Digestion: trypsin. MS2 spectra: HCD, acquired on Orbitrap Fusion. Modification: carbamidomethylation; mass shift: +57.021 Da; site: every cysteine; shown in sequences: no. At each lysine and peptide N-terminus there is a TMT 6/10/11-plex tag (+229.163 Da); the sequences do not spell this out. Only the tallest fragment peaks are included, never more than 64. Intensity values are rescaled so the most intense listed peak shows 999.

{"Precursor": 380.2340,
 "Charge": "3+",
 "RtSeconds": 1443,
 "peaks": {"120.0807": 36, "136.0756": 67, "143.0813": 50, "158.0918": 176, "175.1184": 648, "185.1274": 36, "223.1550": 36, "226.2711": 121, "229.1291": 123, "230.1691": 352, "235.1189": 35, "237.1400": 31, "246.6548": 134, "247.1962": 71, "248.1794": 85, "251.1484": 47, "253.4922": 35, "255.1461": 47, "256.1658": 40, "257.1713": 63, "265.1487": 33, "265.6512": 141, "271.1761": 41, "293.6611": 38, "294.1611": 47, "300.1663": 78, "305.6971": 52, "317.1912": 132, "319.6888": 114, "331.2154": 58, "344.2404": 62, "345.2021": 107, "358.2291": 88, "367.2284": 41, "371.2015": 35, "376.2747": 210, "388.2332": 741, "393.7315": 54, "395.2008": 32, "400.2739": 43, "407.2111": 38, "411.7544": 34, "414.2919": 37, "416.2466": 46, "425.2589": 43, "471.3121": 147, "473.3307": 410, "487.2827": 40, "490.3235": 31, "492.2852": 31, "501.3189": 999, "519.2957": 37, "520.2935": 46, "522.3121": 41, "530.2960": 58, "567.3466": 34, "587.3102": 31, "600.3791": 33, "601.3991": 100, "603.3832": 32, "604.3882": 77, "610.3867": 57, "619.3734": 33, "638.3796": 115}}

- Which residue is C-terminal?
  Residue: arginine (R).

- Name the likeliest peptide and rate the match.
  TGLHLAAAR (98%)

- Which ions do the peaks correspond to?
  501.3189: b3
388.2332: b2
175.1184: y1
473.3307: a3
230.1691: cleaved tag
158.0918: y1-NH3
317.1912: y3
229.1291: y2-NH3
638.3796: b4
319.6888: b4(2+)
300.1663: y3-NH3
331.2154: b1
610.3867: a4
143.0813: int AA
251.1484: int LH
367.2284: b5-H2O(2+)
256.1658: int LAA
223.1550: int LH-CO
185.1274: int LA
371.2015: y4-NH3
411.7544: b6(2+)

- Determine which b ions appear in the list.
  b1, b2, b3, b4 and b6.

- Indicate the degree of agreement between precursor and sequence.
  The expected m/z is 380.2347, making the error -1.7 ppm.

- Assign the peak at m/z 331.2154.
  For m/z 331.2154, the assignment is b1: the first residue (T), charge 1+.